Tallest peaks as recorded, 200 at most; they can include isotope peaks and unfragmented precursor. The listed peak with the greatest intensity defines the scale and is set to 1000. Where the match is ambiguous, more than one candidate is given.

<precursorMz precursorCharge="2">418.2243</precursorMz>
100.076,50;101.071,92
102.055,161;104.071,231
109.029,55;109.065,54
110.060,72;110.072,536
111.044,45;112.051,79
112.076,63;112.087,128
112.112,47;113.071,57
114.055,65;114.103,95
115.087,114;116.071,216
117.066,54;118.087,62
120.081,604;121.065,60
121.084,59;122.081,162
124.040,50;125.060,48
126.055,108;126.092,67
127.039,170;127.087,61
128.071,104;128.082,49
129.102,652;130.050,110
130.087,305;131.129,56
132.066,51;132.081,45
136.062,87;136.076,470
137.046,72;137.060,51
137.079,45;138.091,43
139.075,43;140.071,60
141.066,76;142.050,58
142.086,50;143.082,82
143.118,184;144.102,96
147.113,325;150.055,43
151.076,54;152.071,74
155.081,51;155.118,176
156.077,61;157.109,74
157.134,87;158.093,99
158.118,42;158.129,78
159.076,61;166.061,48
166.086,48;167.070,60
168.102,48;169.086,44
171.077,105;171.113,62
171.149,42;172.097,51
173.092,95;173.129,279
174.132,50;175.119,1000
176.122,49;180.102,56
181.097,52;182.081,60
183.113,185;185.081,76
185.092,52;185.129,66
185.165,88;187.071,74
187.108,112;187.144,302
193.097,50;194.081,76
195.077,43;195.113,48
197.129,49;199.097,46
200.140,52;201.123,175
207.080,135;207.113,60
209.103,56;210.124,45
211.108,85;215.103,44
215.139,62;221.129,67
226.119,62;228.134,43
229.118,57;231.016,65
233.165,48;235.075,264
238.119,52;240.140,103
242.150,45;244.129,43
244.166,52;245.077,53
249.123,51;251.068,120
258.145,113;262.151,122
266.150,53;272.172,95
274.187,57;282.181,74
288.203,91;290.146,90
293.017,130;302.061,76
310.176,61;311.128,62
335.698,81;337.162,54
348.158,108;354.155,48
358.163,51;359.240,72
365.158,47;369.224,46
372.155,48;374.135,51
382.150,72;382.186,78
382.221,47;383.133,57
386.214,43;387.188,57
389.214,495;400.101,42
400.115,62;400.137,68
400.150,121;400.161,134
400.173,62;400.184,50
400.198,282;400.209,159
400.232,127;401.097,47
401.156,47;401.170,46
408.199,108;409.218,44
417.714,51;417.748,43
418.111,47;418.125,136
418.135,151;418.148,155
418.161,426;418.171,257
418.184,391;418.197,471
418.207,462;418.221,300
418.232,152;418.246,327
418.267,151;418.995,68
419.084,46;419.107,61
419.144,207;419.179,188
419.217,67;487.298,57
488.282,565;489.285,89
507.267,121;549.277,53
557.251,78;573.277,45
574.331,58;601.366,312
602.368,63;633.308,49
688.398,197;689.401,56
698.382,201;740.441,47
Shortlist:
  M(ox)SLQ(deam)ALR (99%)
Mods: oxidation on M1 and deamidation on Q4 | Chemical formula: C34H62N10O12S | Monoisotopic mass: 834.4269 Da | Precursor mass error: +8.5 ppm | Matched intensity: 17% | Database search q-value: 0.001 | Observed mass: 834.434 Da | Stretches of unproven order: none
Interpreted peaks: 175.119 (y1+); 288.203 (y2+); 359.240 (y3+); 488.282 (y4+); 601.366 (y5+); 688.398 (y6+); 235.075 (b2+); 348.158 (b3+); 157.109 (y1-H2O+); 158.093 (y1-NH3+); 335.698 (y6-H2O++); 171.077 (b2-CH4SO+); 207.080 (a2+); 409.218 (parent-H2O++); 418.221 (parent++); 112.087 (imm(R-NH3)); 176.122 (y1+ M+1); 489.285 (y4+ M+1); 602.368 (y5+ M+1); 689.401 (y6+ M+1)

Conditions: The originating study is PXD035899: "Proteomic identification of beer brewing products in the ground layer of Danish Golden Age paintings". Sample details: material: painting ground layer (canvas). The peptides result from digestion with trypsin. Instrument: Q Exactive HF (fragmentation by HCD).